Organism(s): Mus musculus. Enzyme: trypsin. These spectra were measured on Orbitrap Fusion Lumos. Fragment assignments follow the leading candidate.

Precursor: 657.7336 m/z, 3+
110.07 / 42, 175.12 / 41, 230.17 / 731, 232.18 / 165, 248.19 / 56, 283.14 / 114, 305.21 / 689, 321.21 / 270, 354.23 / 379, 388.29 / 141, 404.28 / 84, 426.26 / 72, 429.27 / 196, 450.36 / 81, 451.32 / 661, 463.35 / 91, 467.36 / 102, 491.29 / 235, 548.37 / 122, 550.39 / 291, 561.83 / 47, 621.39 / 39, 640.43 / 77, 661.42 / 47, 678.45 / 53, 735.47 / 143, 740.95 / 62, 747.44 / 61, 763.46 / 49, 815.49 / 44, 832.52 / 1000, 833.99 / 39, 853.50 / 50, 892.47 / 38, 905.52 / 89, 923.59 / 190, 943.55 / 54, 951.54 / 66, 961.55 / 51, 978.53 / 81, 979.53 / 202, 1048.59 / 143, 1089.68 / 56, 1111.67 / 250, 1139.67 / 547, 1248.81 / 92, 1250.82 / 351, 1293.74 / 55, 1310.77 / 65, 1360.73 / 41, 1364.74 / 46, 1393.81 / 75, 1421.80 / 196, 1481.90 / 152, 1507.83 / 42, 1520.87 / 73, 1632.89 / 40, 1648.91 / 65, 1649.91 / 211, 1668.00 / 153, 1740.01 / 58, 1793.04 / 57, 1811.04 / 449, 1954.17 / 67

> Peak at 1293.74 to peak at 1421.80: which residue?
It works out to 128.06, which fits glutamine (Q) (residue mass 128.06).

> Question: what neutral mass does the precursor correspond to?
Subtract 1.00728 from the m/z and multiply the result by 3: 1970.179 Da.

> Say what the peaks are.
  451.32 y1 +K[TMTpro]
  550.39 y2 +V
  678.45 y3 +Q
  735.47 y4 +G
  832.52 y5 +P
  1048.59 y7 +SE
  740.95 y8²⁺ +K[TMTpro]
  491.29 b1 +[TMTpro]-W
  923.59 b2 +K[TMTpro]
  1139.67 b4 +SE
  1293.74 b6 +PG
  1421.80 b7 +Q
  1520.87 b8 +V
  661.42 y3-NH3
  815.49 y5-NH3
  943.55 y6-H2O
  1111.67 a4
  1393.81 a7
  283.14 internal PGQ
  305.21 whole tag

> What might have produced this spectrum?
[TMTpro]-WK[TMTpro]SEPGQVK[TMTpro]
ID confidence: confident
Close rivals: none in contention